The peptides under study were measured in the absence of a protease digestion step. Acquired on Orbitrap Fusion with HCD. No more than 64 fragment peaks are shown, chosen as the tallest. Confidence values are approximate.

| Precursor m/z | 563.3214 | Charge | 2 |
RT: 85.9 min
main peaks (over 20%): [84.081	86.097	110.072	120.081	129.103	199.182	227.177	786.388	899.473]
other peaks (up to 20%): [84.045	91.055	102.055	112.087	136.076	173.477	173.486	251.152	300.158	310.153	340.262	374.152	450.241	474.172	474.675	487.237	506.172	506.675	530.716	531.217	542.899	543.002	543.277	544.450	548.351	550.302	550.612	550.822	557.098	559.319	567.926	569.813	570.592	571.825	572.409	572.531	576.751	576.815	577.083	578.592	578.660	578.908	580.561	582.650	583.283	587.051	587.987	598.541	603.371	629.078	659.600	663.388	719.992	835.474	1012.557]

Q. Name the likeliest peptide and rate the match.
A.
#1 ILLGELLHM[+15.9949]A, 99%

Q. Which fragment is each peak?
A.
- 86.097: immonium L/I
- 899.473: y8
- 199.182: a2
- 227.177: b2
- 110.072: immonium H
- 786.388: y7
- 374.152: y3
- 84.045: immonium E-H2O
- 300.158: internal LGE
- 835.474: y8-CH4SO
- 310.153: y3-CH4SO
- 102.055: immonium E
- 450.241: y8++
- 1012.557: y9
- 251.152: internal LH
- 487.237: y4
- 340.262: b3